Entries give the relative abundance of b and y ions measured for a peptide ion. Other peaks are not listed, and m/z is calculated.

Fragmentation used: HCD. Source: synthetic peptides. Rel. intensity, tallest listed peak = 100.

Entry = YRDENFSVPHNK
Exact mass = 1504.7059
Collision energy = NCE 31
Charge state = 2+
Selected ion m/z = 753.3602
MZ	INTENSITY [%]	assignment
1011.4531	100	b8
495.2674	85	y4
261.1557	40	y2
912.3846	21	b7
623.2860	17	b10^2
1245.5647	17	b10
398.2146	15	y3
680.3074	12	b11^2
320.1717	4	b2
435.1987	4	b3
564.2413	4	b4
678.2842	4	b5
825.3526	4	b6
147.1128	2	y1
594.3358	2	y5
1108.5059	2	b9
1186.5487	2	y10

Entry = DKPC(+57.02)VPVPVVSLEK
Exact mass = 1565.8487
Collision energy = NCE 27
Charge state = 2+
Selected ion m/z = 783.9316
MZ	INTENSITY [%]	assignment
967.5823	100	y9
662.3707	75	y12^2
1323.7341	21	y12
600.2810	17	b5
726.4182	14	y13^2
1066.6506	11	y10
771.4611	10	y7
244.1292	8	b2
147.1128	6	y1
476.2715	5	y4
796.4022	5	b7
276.1554	4	y2
1226.6813	4	y11
1420.7505	4	b13
389.2395	3	y3
501.2126	3	b4
674.4083	3	y6
1291.7079	3	b12

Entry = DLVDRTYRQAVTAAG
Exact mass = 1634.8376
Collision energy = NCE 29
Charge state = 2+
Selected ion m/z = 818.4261
MZ	INTENSITY [%]	assignment
760.9126	100	y14^2
597.3229	76	y11^2
780.9101	11	b14^2
745.3915	10	b13^2
229.1183	9	b2
510.2671	6	b8^2
659.3491	6	b11^2
709.8730	6	b12^2
319.1612	5	y4
574.2964	5	b9^2
1037.5375	5	y10
599.3148	4	b5
147.0764	3	y2
609.8149	3	b10^2
654.8364	3	y12^2
704.3706	3	y13^2
218.1135	2	y3
1019.5269	2	b8

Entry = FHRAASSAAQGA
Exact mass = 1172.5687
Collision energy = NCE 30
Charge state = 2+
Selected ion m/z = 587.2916
MZ	INTENSITY [%]	assignment
899.4482	100	b9
450.2278	84	b9^2
514.2570	71	b10^2
414.7092	65	b8^2
828.4111	46	b8
542.7678	35	b11^2
275.1350	21	y3
379.1906	16	b7^2
441.2357	14	b3
147.0764	12	y2
285.1346	12	b2
583.3099	12	b5
757.3740	9	b7
1027.5068	9	b10
670.3420	5	b6

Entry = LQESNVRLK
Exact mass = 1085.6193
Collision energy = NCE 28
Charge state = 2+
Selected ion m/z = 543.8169
MZ	INTENSITY [%]	assignment
845.4839	100	y7
242.1499	38	b2
716.4413	32	y6
487.2749	26	y8^2
371.1925	8	b3
973.5425	8	y8
629.4093	7	y5
147.1128	5	y1
416.2980	5	y3
423.2456	4	y7^2
515.3664	4	y4
260.1969	3	y2
414.2221	3	b7^2
940.5211	3	b8

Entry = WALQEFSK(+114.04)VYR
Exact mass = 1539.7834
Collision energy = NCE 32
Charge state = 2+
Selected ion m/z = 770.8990
MZ	INTENSITY [%]	assignment
1042.5316	100	y7
1170.5902	75	y8
258.1237	72	b2
913.4890	66	y6
1283.6743	43	y9
766.4206	34	y5
1354.7114	18	y10
338.1823	15	y2
371.2078	15	b3
175.1190	13	y1
437.2507	12	y3
679.3886	11	y4
642.3408	6	y9^2
499.2664	4	b4
628.3090	4	b5